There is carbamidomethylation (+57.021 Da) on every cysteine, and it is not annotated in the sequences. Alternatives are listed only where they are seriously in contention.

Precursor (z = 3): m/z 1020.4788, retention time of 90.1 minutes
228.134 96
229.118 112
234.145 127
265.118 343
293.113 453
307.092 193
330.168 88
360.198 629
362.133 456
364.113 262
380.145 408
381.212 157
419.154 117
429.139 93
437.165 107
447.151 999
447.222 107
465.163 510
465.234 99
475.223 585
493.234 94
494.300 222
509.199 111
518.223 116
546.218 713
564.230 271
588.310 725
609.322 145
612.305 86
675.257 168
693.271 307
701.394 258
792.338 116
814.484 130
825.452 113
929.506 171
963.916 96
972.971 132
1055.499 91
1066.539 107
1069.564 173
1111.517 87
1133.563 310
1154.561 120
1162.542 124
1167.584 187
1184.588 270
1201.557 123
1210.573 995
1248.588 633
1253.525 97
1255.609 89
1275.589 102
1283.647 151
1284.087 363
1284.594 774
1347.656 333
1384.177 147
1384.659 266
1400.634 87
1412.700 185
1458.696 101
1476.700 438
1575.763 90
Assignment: YESIFPTYDSDRDGFVTGTEAVDLFSK
Est. probability: 90%
Modifications: none
Backbone bonds with an ion: 11 of 26
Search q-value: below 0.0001
Precursor neutral mass: 3058.415 Da
Labelled peaks: 234.145 y2 | 265.118 a2 | 293.113 b2 | 330.168 internal ESI | 362.133 b3-H2O | 380.145 b3 | 381.212 y3 | 465.234 a4 | 475.223 b4-H2O | 493.234 b4 | 494.300 y4 | 564.230 internal PTYDS | 609.322 y5 | 1066.539 y10 | 1111.517 y20^2 | 1167.584 y11 | 1201.557 y22-H2O^2 | 1210.573 y22^2 | 1275.589 y23-NH3^2 | 1284.087 y23^2 | 1284.594 y23^2 isotope | 1384.177 y25^2

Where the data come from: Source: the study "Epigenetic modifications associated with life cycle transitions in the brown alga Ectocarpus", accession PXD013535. The biological source of the sample is Ectocarpus siliculosus. Experimental condition: strain: Ec32; material: histones from isolated nuclei; extract: acid-extracted histones, SDS-PAGE gel band, protease digest. The peptides result from digestion with trypsin. Instrument: Q Exactive HF-X; fragmentation: HCD.